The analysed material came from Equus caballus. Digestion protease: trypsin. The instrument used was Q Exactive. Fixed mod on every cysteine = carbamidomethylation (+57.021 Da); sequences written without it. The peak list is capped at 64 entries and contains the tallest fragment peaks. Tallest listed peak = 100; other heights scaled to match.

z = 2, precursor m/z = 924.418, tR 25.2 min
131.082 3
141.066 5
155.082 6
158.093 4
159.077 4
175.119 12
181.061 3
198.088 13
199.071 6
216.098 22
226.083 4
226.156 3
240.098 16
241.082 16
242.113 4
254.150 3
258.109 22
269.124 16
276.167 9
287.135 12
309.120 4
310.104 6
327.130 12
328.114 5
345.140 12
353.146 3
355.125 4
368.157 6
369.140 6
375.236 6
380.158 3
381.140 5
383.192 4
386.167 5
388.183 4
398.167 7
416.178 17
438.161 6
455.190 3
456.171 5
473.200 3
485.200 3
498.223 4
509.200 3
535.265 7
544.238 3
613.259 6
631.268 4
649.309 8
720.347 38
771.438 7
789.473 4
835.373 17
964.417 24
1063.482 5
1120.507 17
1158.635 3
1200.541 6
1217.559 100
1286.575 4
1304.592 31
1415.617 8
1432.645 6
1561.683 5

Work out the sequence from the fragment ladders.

The precursor ion at m/z 924.418 carries charge 2+, so its neutral mass is 1846.821 Da.

In the y series, reading runs from the C-terminus and begins at water plus a proton (19.018):
y1 175.119: +156.101 = R
y2 276.167: +101.048 = T
y3 375.236: +99.069 = V
y4 535.265: +160.029 = C(+57.02)
y5 649.309: +114.044 = N
y6 720.347: +71.038 = A
y7 835.373: +115.026 = D
y8 964.417: +129.044 = E
y9 1063.482: +99.065 = V
y10 1120.507: +57.025 = G
y11 1217.559: +97.052 = P
y12 1304.592: +87.033 = S
y13 1432.645: +128.053 = Q
y14 1561.683: +129.038 = E
Last y ion to MH+: 286.15 = residues not identified by this step

Beginning at a proton (1.007), read the b ions from the N-terminus:
b2 159.077: +158.070 = a gap, perhaps A + S, or G + T
b3 287.135: +128.058 = Q
b4 416.178: +129.043 = E
b5 544.238: +128.060 = Q
b6 631.268: +87.030 = S

Combined: {158.070}QEQSPGVEDANCVTR. These steps give only the mass of each gap.

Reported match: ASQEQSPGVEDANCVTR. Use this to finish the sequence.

AS accounts for the 158.070 gap (calc. 158.069).
Its calculated mass is 1846.812 Da, and the precursor gives 1846.821.

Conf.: very high, 99%
Fragment matches:
1217.559 → y11
720.347 → y6
1304.592 → y12
964.417 → y8
258.109 → QE internal
216.098 → SQ internal
1120.507 → y10
835.373 → y7
416.178 → b4
269.124 → b3-H2O
240.098 → QE-H2O internal
198.088 → SQ-H2O internal
345.140 → SQE internal
175.119 → y1
327.130 → SQE-H2O internal
287.135 → b3
276.167 → y2
1415.617 → y13-NH3
649.309 → y5
398.167 → b4-H2O
535.265 → y4
155.082 → PG internal
1432.645 → y13
613.259 → b6-H2O
375.236 → y3
1200.541 → y11-NH3
368.157 → QEQ-H2O internal
141.066 → b2-H2O
386.167 → QEQ internal
1063.482 → y9
1561.683 → y14
631.268 → b6
242.113 → SPG internal
159.077 → b2
158.093 → y1-NH3
498.223 → PGVED internal
1286.575 → y12-H2O
388.183 → a4
383.192 → PGVE internal
254.150 → PGV internal
473.200 → SQEQ internal
544.238 → b5
131.082 → a2